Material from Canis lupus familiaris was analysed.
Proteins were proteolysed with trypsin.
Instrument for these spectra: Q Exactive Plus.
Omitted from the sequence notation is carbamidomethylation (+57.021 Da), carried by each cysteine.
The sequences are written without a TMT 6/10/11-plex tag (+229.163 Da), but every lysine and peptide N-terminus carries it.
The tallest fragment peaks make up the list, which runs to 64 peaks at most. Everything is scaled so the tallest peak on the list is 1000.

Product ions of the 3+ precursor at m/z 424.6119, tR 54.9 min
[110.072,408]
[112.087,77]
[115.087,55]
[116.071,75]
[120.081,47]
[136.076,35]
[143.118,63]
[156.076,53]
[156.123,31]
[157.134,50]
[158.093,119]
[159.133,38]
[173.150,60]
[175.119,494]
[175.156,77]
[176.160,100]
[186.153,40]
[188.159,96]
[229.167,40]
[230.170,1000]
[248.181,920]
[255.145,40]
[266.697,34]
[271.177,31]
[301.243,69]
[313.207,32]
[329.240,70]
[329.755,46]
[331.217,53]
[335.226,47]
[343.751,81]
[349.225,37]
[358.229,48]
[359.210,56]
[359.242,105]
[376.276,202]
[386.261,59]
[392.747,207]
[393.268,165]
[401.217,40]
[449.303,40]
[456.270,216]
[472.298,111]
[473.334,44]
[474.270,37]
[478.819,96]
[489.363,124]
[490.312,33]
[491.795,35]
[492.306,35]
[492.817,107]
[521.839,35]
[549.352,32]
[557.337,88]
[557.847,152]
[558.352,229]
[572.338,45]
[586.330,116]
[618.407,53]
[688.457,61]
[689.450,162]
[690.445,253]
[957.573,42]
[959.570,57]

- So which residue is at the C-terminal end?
  R (arginine).

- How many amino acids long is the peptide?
  8 residues in total.

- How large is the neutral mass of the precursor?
  Subtract 1.00728 from the m/z and multiply the result by 3: 1270.814 Da.

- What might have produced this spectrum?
  * VKPGGSLR (confidence 0.95)

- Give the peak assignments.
  112.087,imm R-17
158.093,y1-17
175.119,y1
230.170,intact tag
271.177,y2-17
301.243,a1
329.240,b1
343.751,b2^2
449.303,b5^2
472.298,y7^2
492.817,b6^2
549.352,b7^2
586.330,y6

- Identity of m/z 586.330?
  Peak m/z 586.330 -> y6: the last 6 residues (PGGSLR), charge 1+.